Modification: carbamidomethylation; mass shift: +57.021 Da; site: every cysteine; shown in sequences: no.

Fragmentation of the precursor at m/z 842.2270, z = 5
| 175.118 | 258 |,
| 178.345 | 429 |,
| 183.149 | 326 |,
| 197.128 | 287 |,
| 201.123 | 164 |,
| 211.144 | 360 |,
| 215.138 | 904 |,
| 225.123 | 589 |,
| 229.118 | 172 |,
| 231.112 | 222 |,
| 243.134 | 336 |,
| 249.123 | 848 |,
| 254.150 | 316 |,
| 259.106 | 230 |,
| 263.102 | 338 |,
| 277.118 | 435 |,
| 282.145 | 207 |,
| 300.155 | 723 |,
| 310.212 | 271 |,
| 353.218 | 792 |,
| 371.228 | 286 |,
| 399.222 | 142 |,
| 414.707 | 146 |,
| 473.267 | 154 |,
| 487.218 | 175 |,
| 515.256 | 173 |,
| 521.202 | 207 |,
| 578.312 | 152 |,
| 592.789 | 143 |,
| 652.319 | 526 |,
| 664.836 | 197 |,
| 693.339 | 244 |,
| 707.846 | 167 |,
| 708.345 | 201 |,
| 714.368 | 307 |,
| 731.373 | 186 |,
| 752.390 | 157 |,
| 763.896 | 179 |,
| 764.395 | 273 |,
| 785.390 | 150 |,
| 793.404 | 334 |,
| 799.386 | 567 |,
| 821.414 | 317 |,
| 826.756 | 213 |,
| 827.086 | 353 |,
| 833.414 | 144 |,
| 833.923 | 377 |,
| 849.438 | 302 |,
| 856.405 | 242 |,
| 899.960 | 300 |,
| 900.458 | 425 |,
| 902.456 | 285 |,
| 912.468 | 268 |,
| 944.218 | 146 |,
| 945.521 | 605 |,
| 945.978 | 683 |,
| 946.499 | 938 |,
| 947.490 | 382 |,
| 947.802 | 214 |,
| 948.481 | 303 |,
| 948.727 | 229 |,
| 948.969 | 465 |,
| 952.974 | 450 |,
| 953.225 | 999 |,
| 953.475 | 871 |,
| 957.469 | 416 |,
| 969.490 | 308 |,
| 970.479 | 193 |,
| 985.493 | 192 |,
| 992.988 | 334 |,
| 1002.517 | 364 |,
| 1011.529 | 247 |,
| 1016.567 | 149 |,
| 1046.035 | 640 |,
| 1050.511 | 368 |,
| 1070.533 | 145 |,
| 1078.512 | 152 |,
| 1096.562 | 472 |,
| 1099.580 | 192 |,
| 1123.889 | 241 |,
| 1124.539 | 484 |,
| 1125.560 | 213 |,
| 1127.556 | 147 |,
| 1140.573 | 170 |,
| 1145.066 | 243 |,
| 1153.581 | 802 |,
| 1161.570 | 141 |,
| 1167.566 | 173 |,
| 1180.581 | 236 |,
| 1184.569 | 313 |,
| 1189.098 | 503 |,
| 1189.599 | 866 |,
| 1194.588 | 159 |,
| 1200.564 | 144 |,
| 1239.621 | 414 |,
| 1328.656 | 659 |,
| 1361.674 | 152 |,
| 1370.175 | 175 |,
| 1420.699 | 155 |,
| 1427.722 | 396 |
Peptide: ELGVPIVMHDYLTGGFTANTSLSHYCRDNGLLLHIHR, good
Modified residues: only the fixed ones | Calculated mass: 4206.0891 Da | Precursor error: +2.3 ppm | Explained intensity: 35% | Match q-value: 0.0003 | Protein: Ribulose bisphosphate carboxylase large chain (rbcL, O03042) | Species: Arabidopsis thaliana
What each peak is: y1 175.118 | a2 215.138 | b2-18 225.123 | b2 243.134 | int. GVP 254.150 | b3-18 282.145 | b3 300.155 | int. VPI 310.212 | a4 371.228 | b4 399.222 | int. PIVMH 578.312 | int. PIVMHD 693.339 | y18^3 731.373 | y21^3 826.756 | y21^3 M+1 827.086 | y13^2 833.923 | y14^2 902.456 | y15^2 945.978 | y16^2 1002.517 | y17^2 1046.035 | b20-17^2 1050.511 | y18^2 1096.562 | y19-17^2 1145.066 | y19^2 1153.581 | y20-17^2 1180.581 | y20^2 1189.098 | y20^2 M+1 1189.599 | y21^2 1239.621 | y24-17^2 1361.674 | y24^2 1370.175 | y25^2 1420.699
Probable second peptide in the scan: EFFDADTGNVVSTEVIFHENPR (3+, m/z 841.73): b2 277.118 | y4 515.256 | y5 652.319 | y6 799.386 | y7 912.468 | y8 1011.529 | y9 1140.573 | y11 1328.656 | y12 1427.722

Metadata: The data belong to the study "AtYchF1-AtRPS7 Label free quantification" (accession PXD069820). This one is from Arabidopsis thaliana. Conditions of this sample: material: whole seedlings; time: 11 days old. Protease for the digest: trypsin. The instrument was Orbitrap Fusion Lumos, and the fragmentation method was HCD.